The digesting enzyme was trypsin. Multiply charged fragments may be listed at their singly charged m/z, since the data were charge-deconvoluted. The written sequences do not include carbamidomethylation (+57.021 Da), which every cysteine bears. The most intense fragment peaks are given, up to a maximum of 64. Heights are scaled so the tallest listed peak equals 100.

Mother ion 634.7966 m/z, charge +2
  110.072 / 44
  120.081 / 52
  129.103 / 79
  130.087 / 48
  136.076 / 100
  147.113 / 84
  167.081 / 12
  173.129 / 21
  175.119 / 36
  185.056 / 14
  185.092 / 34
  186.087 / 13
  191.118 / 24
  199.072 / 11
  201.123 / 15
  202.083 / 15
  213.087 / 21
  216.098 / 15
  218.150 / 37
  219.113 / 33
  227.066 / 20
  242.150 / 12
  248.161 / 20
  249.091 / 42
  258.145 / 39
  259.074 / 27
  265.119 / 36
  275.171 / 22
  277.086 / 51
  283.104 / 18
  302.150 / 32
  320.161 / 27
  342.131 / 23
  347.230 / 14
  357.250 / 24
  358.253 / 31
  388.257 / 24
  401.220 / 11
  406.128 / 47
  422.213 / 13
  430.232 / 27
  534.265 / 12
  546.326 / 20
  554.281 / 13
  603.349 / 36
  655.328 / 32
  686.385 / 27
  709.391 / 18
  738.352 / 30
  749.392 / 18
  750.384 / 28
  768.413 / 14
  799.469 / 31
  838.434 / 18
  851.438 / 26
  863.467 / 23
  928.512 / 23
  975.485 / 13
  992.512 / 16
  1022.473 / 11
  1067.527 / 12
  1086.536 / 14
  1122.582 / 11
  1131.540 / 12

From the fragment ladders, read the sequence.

The precursor is at m/z 634.7966, its charge is 2+, and its neutral mass is 1267.579 Da.

y ladder from the C-terminus, baseline water + proton = 19.018:
y1 147.113: +128.095 = K
y2 275.171: +128.058 = Q
y3 388.257: +113.086 = L/I
y5 603.349: +215.092 = a gap, perhaps N + T, or Q + S
y6 750.384: +147.035 = M(+15.99)
y7 863.467: +113.083 = L/I
y8 992.512: +129.045 = E
Beyond the last y ion, up to the whole peptide (MH+): 276.07 = a gap, perhaps E + M(+15.99)

Here is the b series, read from the N-terminus and starting from a proton (1.007):
b2 277.086: +276.079 = a gap, perhaps E + M(+15.99)
b3 406.128: +129.042 = E

Putting the steps together: [276.079 Da]ELM[+15.9949][215.092 Da]LQK. This is not a full sequence. Read L as L or I.

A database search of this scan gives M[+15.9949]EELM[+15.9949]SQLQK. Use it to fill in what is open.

276.079 = M[+15.9949]E (calculated 276.078)
215.092 = SQ (calculated 215.091)
Total: 1267.579 Da calculated, 1267.579 Da from the precursor.

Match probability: 99%
Fragment annotation: y1-18 129.10, y1-17 130.09, y1 147.11, b2-64 213.09, a2 249.09, y2-17 258.15, b2-18 259.07, y2 275.17, b2 277.09, b3-64 342.13, y3 388.26, b3 406.13, y5 603.35, y6-64 686.39, y6 750.38, y7-64 799.47, y7 863.47, y8-64 928.51, y8-17 975.49, y8 992.51